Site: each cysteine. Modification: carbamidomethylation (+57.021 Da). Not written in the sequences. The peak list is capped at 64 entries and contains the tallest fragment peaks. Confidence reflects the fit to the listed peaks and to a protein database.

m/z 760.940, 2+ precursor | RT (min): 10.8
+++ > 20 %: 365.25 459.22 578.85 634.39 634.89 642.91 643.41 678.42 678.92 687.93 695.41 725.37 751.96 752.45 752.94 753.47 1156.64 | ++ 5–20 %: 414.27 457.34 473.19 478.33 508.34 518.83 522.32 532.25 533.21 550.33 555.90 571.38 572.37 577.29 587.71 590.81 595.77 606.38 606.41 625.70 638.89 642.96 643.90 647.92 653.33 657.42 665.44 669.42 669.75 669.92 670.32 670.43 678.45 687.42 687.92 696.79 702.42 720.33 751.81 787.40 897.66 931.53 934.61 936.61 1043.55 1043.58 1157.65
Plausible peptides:
1. NNTEKTVKKIKAF, probability 99%
Modified residues: none
Monoisotopic mass: 1519.8722 Da
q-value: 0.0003
Organism: Homo sapiens
Observed mass: 1519.865 Da
Specificity: one end was not made by the enzyme
Annotated peaks:
- y3, 365.25
- b4, 459.22
- y4, 478.33
- y5, 606.38
- b11^2, 642.91
- b6-H2O, 670.32
- b12^2, 678.42
- p-H2O^2, 751.96
- b7, 787.40
- y8, 934.61
- b9, 1043.58
- b10, 1156.64
- b10 M+1, 1157.65

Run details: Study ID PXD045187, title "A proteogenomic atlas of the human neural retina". Derived from Homo sapiens. Sample details: material: neural retina; clinical group: healthy (no visual impairment). Enzyme used for proteolysis: chymotrypsin. Instrument: timsTOF Pro 2. The fragment scans are low resolution (about ±0.5 m/z).